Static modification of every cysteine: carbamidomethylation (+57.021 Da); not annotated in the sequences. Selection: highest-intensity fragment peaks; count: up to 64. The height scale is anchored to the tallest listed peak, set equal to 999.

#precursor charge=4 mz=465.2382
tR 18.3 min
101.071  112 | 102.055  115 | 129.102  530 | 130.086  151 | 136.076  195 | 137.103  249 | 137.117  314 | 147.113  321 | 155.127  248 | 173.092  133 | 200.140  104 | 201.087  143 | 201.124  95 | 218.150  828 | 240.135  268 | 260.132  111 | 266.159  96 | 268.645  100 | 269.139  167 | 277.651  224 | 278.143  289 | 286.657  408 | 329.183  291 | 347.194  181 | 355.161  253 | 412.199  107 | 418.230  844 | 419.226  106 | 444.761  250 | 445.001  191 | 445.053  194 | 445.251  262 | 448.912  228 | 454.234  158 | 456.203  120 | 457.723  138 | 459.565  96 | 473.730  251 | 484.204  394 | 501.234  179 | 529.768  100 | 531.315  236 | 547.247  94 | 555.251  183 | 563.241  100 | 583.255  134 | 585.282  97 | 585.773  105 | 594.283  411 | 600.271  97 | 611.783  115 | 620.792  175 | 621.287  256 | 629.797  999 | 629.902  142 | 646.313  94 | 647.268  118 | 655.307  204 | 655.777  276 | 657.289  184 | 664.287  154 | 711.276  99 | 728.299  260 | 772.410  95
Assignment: QKDEVAERQQDLAEAK
Reliability: 0.99
Molecular formula: C76H128N24O30; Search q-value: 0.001; From protein: Protein YqjC (yqjC, P42616); Protein positions: 77-92; Species: Escherichia coli
Matched peaks: 147.11 y1 | 218.15 y2 | 347.19 y3 | 418.23 y4 | 531.32 y5 | 266.16 y5²⁺ | 501.23 b4 | 129.10 y1-H2O | 130.09 y1-NH3 | 200.14 y2-H2O | 201.12 y2-NH3 | 329.18 y3-H2O | 240.14 b2-NH3 | 355.16 b3-NH3 | 484.20 b4-NH3 | 655.31 b11-H2O²⁺ | 101.07 a1 | 173.09 int AE-CO | 201.09 int AE | 102.06 E immonium | 419.23 y4+i

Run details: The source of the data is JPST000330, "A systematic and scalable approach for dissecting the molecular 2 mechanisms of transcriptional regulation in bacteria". Organism: Escherichia coli. SILAC-labelled E. coli lysates were enriched for proteins binding immobilised promoter DNA versus scrambled DNA, digested and analysed by LC-MS/MS on an LTQ Orbitrap Elite. Protease for the digest: trypsin. Note that the data were acquired on LTQ Orbitrap Elite with HCD fragmentation.